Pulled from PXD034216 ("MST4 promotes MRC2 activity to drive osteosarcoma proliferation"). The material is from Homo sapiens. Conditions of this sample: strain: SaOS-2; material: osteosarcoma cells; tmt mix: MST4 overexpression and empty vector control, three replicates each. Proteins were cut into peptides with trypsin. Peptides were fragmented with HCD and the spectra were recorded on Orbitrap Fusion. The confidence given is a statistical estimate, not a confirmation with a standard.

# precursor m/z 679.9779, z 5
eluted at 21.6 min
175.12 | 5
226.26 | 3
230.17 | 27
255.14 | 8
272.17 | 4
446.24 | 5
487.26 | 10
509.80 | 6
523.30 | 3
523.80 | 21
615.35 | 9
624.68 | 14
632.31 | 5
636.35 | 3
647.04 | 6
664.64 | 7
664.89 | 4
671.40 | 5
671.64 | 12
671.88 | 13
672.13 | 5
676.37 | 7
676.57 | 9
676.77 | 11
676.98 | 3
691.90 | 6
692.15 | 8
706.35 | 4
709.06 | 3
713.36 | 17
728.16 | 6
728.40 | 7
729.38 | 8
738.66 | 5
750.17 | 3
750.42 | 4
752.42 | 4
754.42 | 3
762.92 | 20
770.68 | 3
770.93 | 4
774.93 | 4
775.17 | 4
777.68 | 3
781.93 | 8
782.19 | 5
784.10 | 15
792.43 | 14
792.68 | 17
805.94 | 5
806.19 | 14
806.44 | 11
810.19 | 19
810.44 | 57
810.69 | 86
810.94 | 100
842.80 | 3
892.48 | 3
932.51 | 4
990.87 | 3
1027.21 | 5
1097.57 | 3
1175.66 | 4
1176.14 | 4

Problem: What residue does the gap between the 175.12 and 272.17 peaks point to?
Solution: Gap: 97.05 | Match: proline (P) | Residue mass: 97.05

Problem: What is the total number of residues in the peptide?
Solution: Peptide length = 24 residues.

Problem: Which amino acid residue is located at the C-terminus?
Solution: R = arginine.

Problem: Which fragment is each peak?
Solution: 175.12 is y(1)+; 272.17 is y(2)+; 487.26 is y(4)+; 713.36 is y(6)+; 762.92 is y(12)++; 647.04 is y(14)+++; 709.06 is y(16)+++; 784.10 is y(18)+++; 446.24 is b(2)+; 632.31 is b(4)+; 523.80 is b(6)++; 636.35 is b(8)++; 729.38 is b(10)++; 624.68 is b(12)+++; 255.14 is y(2)-NH3+; 676.37 is p-H2O^5; 676.57 is p-NH3^5; 230.17 is intact tag; 676.77 is p-NH3^5 M+1; 676.98 is p-NH3^5 M+2

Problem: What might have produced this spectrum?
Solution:
1. (+229.16)-SEGEGK(+229.16)PQGEGK(+229.16)PASQAK(+229.16)PESQPR 99%

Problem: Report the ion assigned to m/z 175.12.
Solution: m/z: 175.12 | Ion: y(1)+ | Description: the last residue (R), charge 1+

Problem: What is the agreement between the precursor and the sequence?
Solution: Calculated m/z 679.9796 implies an error of -2.5 ppm.

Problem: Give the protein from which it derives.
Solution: Transcription elongation factor A protein-like 3 (TCEAL3, Q969E4), residues 72 to 95.

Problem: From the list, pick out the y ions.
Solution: y1, y2, y4, y6, y12, y14, y16 and y18.